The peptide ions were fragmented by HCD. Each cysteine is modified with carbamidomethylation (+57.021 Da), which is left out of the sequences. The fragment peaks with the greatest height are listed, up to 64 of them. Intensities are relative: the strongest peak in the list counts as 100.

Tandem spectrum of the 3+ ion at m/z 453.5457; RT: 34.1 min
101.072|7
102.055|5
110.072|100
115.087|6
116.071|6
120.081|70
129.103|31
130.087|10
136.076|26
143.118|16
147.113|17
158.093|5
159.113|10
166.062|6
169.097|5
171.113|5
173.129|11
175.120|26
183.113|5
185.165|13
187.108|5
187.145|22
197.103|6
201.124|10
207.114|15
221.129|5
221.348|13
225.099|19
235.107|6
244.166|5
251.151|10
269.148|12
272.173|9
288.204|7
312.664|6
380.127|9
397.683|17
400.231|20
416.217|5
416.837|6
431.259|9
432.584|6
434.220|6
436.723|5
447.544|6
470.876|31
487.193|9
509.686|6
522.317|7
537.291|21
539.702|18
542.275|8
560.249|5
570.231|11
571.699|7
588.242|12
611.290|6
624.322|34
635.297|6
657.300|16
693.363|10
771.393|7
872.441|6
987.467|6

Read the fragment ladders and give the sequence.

The 3+ precursor ion, m/z 453.5457, has neutral mass 1357.615 Da.

y series from the C-terminal end, starting value H2O + H+ (19.018):
y1 116.071: +97.053 = P
y2 272.173: +156.102 = R
y3 400.231: +128.058 = Q
y4 537.291: +137.060 = H
y5 624.322: +87.031 = S
y6 771.393: +147.071 = F
y7 872.441: +101.048 = T
y8 987.467: +115.026 = D
Mass difference, last y ion to MH+: 371.16 = an open gap

b series, reading in from the N-terminus, initial value a proton (1.007):
b2 225.099: +224.092 = a gap that could be H + S
b4 487.193: +262.094 = a gap that could be D + F, or M + M
b5 588.242: +101.049 = T

The complement of y 987.467 lies 147.06 from b 225.099: F

That gives (224.092 Da)FDTFSHQRP; these steps do not settle the rest.

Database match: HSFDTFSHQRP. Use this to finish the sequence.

224.092 Da is HS, whose residues add up to 224.091.
The whole peptide comes to 1357.616 Da, against 1357.615 measured.

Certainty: high
Annotated peaks:
m/z 116.071: y1
m/z 272.173: y2
m/z 400.231: y3
m/z 537.291: y4
m/z 269.148: y4^2
m/z 624.322: y5
m/z 312.664: y5^2
m/z 771.393: y6
m/z 872.441: y7
m/z 436.723: y7^2
m/z 987.467: y8
m/z 611.290: y10^2
m/z 225.099: b2
m/z 487.193: b4
m/z 588.242: b5
m/z 570.231: b5-H2O
m/z 197.103: a2
m/z 560.249: a5
m/z 447.544: precursor-H2O^3
m/z 207.114: internal SF-CO
m/z 235.107: internal SF
m/z 101.072: Imm-Q
m/z 110.072: Imm-H
m/z 120.081: Imm-F